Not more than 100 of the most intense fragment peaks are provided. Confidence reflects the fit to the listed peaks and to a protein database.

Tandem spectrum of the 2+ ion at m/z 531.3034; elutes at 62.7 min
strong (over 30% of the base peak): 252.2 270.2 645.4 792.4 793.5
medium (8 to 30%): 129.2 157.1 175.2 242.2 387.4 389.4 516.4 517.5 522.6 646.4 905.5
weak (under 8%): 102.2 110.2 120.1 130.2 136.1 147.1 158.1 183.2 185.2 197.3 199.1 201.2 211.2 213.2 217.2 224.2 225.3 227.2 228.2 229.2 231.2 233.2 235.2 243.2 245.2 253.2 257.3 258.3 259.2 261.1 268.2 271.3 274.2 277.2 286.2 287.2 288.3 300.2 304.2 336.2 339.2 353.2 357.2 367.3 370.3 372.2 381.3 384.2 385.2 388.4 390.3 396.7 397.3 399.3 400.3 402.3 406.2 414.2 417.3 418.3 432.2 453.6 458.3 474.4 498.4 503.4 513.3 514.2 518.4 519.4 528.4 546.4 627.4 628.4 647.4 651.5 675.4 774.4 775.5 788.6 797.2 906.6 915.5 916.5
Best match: (+27.99)-KLFEELVR
Estimated confidence: favoured, 65%
Not ruled out: K(+27.99)LFEELVR - outside chance, 25%; other - outside chance, 10%
These differ only in where the modification sits.
Protein: Isoform M1 of Pyruvate kinase PKM (PKM, P14618-2)
Fragment assignments under the best match: y1 (175.2), y2 (274.2), y3 (387.4), y4 (516.4), y5 (645.4), y6 (792.4), y7 (905.5), b1 (157.1), b2 (270.2), b3 (417.3), b4 (546.4), b6 (788.6), y2-NH3 (257.3), y5-H2O (627.4), y6-H2O (774.4), b2-H2O (252.2), b3-H2O (399.3), a1 (129.2), a2 (242.2), a3 (389.4), precursor-H2O++ (522.6), imm. F (120.1), y3 isotope (388.4), b3 isotope (418.3), y4 isotope (517.5), y5 isotope (646.4), y6 isotope (793.5), y7 isotope (906.6)

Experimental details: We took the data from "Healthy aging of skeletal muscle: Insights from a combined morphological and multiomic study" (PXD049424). In terms of species, the sample is from Homo sapiens. Sample conditions: material: skeletal muscle biopsy; clinical group: healthy (no neuromuscular disorder); extract: whole tissue protein lysate, tryptic digest. Peptides were produced with trypsin as the protease. Which instrument and fragmentation? Orbitrap Fusion Lumos and HCD. Fragment tolerance: 0.5 m/z.